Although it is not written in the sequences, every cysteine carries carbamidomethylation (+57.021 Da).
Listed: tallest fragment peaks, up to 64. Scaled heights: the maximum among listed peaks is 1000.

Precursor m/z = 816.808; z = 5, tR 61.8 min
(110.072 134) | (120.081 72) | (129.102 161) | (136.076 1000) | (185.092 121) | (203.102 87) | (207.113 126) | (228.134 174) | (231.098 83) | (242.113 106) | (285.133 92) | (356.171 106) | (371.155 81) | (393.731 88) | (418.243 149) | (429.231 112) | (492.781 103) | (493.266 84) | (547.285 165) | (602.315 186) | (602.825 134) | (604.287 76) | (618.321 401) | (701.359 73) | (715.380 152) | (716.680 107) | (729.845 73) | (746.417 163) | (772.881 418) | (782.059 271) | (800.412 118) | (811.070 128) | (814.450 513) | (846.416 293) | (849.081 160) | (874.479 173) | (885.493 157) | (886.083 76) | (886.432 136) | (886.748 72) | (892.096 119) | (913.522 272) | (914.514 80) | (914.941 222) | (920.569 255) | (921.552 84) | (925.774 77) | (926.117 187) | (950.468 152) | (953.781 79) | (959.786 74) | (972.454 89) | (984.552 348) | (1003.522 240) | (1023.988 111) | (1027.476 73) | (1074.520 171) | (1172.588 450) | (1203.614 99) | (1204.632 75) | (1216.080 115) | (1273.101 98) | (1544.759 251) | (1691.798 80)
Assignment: INMKDLVVAYGTTENSPVTFAHFPEDTVEQKAESVGR
Estimated confidence: confident
Modifications: none
Monoisotopic mass: 4078.9946 Da
Intensity explained: 80%
Bond coverage: 24 of 36
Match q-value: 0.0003
Protein: Medium-chain acyl-CoA ligase ACSF2, mitochondrial (ACSF2, Q96CM8)
Protein positions: 399-435
Protein's organism: Homo sapiens
Measured neutral mass: 4079.004 Da
Labelled peaks:
ion	m/z
y4+	418.243
y5+	547.285
y6+	618.321
y7+	746.417
y8+	874.479
y9+	1003.522
y11+	1203.614
y11++	602.315
y14+	1544.759
y14++	772.881
y15+	1691.798
y15++	846.416
y16++	914.941
y17++	950.468
y18++	1023.988
y19++	1074.520
y19+++	716.680
y21++	1172.588
y21+++	782.059
y22++	1216.080
y22+++	811.070
y23++	1273.101
y23+++	849.081
y24+++	892.096
y25+++	925.774
b2+	228.134
b6+	715.380
b7+	814.450
b8+	913.522
b9+	984.552
b9++	492.781
b11+	1204.632
b11++	602.825
b26+++	959.786
y8-NH3++	429.231
y9-H2O++	493.266
int SP	185.092
int TT	203.102
int TE	231.098
int HF	285.133
int FAH	356.171
Imm-H	110.072
Imm-F	120.081
Imm-Y	136.076

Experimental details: The sample was obtained from Homo sapiens. Sample conditions: run type: fraction series; material: kidney cortex biopsy, pooled; fraction: gel slice 12. Peptides were generated by digestion with trypsin. Instrument | Q Exactive HF.